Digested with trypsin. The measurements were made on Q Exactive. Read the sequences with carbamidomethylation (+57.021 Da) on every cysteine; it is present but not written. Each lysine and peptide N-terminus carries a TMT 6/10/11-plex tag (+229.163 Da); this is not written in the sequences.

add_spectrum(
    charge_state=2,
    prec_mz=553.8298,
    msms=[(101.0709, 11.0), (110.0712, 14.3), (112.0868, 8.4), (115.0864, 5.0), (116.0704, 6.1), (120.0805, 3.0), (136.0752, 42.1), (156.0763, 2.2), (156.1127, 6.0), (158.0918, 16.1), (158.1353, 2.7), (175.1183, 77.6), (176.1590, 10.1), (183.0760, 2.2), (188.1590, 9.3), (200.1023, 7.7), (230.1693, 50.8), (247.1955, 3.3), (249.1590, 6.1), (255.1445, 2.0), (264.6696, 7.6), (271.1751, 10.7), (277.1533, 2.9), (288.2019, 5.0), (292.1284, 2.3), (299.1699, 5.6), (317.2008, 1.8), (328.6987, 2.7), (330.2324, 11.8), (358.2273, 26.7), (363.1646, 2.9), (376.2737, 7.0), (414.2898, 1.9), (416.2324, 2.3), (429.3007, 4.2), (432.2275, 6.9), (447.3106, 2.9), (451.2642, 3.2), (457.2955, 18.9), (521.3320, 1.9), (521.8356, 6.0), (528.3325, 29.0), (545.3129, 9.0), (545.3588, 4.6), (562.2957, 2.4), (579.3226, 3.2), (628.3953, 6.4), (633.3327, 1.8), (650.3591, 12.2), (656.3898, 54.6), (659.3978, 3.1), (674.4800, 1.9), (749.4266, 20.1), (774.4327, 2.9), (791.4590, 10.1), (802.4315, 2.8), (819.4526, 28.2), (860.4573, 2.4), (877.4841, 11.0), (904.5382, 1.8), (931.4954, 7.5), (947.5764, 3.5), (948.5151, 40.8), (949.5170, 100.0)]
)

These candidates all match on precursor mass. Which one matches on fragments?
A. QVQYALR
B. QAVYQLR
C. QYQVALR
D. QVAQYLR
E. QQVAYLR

Answer: D, QVAQYLR.

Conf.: 99%
Annotation: 101.0709 [immonium Q] | 112.0868 [immonium R-NH3] | 136.0752 [immonium Y] | 158.0918 [y1-NH3] | 175.1183 [y1] | 200.1023 [AQ internal] | 230.1693 [whole tag] | 249.1590 [YL-CO internal] | 271.1751 [y2-NH3] | 277.1533 [YL internal] | 288.2019 [y2] | 292.1284 [QY internal] | 299.1699 [VAQ internal] | 330.2324 [a1] | 358.2273 [b1] | 363.1646 [AQY internal] | 429.3007 [a2] | 451.2642 [y3] | 457.2955 [b2] | 528.3325 [b3] | 545.3129 [prec-NH3²⁺] | 562.2957 [y4-NH3] | 579.3226 [y4] | 628.3953 [a4] | 633.3327 [y5-NH3] | 650.3591 [y5] | 656.3898 [b4] | 749.4266 [y6] | 791.4590 [a5] | 802.4315 [b5-NH3] | 819.4526 [b5]